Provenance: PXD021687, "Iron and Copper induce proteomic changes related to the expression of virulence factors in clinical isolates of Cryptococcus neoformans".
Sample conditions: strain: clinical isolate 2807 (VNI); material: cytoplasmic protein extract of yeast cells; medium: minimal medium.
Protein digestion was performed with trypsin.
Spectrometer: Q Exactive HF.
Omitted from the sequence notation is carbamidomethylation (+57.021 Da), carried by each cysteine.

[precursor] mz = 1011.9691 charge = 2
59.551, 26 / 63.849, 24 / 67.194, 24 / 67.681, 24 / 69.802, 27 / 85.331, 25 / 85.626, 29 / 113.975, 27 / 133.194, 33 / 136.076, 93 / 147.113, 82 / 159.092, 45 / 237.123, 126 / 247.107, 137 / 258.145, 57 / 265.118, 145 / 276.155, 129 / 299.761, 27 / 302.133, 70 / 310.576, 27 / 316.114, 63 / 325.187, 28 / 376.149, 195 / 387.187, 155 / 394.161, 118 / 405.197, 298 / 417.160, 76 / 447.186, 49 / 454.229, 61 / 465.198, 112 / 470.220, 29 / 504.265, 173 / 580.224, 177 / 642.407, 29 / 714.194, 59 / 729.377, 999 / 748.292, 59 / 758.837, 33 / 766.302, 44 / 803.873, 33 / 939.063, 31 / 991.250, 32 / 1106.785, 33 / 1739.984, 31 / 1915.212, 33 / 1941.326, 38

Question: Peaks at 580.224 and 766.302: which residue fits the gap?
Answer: The gap amounts to 186.078; the matching residue is tryptophan (W) at residue mass 186.079.

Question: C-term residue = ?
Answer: Lysine, written K.

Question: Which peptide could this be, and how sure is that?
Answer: YTEADWNVDSIPQVEEK
Certainty: 0.99

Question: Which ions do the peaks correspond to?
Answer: 136.076 -> Imm-Y, 147.113 -> y1, 159.092 -> Imm-W, 237.123 -> a2, 247.107 -> b2-H2O, 258.145 -> y2-H2O, 265.118 -> b2, 276.155 -> y2, 302.133 -> int(TEA), 316.114 -> int(EAD), 325.187 -> int(PQV), 376.149 -> b3-H2O, 387.187 -> y3-H2O, 394.161 -> b3, 405.197 -> y3, 417.160 -> int(TEAD), 447.186 -> b4-H2O, 454.229 -> int(PQVE), 465.198 -> b4, 504.265 -> y4, 580.224 -> b5, 729.377 -> y6, 748.292 -> b6-H2O, 766.302 -> b6